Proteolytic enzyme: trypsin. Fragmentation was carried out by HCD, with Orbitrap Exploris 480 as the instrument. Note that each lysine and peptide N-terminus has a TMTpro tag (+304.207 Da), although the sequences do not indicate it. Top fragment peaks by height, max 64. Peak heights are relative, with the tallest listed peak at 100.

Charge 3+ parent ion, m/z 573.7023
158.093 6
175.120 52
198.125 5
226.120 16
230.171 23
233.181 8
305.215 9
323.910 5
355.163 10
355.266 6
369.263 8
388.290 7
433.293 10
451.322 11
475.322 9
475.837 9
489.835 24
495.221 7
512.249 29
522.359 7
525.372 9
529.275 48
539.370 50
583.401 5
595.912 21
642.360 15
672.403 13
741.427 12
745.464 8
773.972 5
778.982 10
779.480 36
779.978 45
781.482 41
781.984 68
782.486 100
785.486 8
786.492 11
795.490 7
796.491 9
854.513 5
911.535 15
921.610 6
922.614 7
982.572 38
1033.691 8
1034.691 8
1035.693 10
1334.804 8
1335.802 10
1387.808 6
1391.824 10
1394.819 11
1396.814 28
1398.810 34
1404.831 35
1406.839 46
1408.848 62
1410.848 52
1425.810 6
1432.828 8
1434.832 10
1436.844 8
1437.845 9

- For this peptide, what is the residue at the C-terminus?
  Arginine, R.

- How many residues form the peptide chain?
  Length: 10 residues.

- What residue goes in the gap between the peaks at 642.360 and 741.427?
  The difference is 99.067, which corresponds to valine (V), residue mass 99.068.

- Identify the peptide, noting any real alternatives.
  KAGLVIPQER
Probability: 0.99

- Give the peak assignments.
  175.12 → y1 +R
529.28 → y4 +PQE
642.36 → y5 +I
741.43 → y6 +V
854.51 → y7 +L
911.54 → y8 +G
982.57 → y9 +A
369.26 → b1 2+ +K
433.29 → b3 2+ +AG
489.84 → b4 2+ +L
539.37 → b5 2+ +V
595.91 → b6 2+ +I
158.09 → y1-NH3
512.25 → y4-NH3
355.16 → int(PQE)
305.22 → whole tag